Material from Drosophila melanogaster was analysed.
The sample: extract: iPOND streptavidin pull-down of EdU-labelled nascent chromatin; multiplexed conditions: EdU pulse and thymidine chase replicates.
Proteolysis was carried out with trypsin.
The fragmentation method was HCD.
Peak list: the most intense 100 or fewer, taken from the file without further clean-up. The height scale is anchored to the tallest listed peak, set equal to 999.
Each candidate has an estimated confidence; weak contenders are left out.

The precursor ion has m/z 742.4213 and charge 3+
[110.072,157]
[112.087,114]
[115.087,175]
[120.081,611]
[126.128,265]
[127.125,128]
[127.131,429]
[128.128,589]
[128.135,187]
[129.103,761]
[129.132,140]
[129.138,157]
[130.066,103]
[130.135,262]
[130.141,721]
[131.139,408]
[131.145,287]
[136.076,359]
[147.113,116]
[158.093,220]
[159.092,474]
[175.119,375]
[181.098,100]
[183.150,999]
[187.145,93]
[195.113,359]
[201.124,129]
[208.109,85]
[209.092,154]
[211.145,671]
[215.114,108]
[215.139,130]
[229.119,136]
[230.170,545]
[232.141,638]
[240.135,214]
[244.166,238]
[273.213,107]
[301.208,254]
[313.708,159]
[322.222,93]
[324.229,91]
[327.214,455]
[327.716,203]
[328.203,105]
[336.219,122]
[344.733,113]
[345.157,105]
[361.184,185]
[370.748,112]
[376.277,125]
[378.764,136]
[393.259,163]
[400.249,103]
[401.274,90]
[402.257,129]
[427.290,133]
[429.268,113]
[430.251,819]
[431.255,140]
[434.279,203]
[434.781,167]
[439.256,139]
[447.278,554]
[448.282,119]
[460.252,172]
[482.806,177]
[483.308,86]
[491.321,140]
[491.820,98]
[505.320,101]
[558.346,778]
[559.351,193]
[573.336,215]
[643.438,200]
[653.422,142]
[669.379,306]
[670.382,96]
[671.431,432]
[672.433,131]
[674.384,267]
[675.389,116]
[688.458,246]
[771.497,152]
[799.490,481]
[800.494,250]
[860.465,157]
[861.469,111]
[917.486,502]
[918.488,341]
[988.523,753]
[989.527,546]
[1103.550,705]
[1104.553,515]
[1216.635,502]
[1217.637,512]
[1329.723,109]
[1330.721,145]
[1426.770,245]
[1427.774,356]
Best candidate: AEK(tmt)LQPLLDAGWTLVEGR (99%)
Mods: a TMT 6/10/11-plex tag on K3
Share of listed intensity explained: 61%
Cleavages seen: 15 of 17
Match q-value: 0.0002
Protein match: Pterin-4-alpha-carbinolamine dehydratase (Pcd, O76454)
Taxon: Drosophila melanogaster
Measured neutral mass: 2224.242 Da
Labelled peaks: 558.35 b3 | 988.52 y9 | 130.14 reporter | 1103.55 y10 | 232.14 y2 | 128.13 reporter | 989.53 y9 isotope | 230.17 cleaved tag | 1104.55 y10 isotope | 1217.64 y11 isotope | 1216.64 y11 | 917.49 y8 | 799.49 b5 | 159.09 imm. W | 327.21 b4-H2O²⁺ | 671.43 b4 | 127.13 reporter | 131.14 reporter | 175.12 y1 | 1427.77 y13 isotope | 918.49 y8 isotope | 131.15 reporter | 674.38 y6 | 126.13 reporter | 130.14 reporter | 800.49 b5 isotope | 1426.77 y13 | 158.09 y1-NH3 | 573.34 y5 | 327.72 b4-H2O²⁺ isotope | 643.44 a4 | 559.35 b3 isotope | 128.14 reporter | 361.18 y3 | 460.25 y4 | 860.47 y7 | 129.14 reporter | 771.50 a5 | 1330.72 y12 isotope | 653.42 b4-H2O | 129.13 reporter | 439.26 internal PLLD | 672.43 b4 isotope | 127.13 reporter | 336.22 b4²⁺ | 675.39 y6 isotope | 112.09 imm. R-NH3 | 861.47 y7 isotope | 1329.72 y12 | 215.11 y2-NH3 | 345.16 internal GWT | 400.25 b5²⁺ | 505.32 b7²⁺ | 181.10 y3²⁺ | 324.23 internal PLL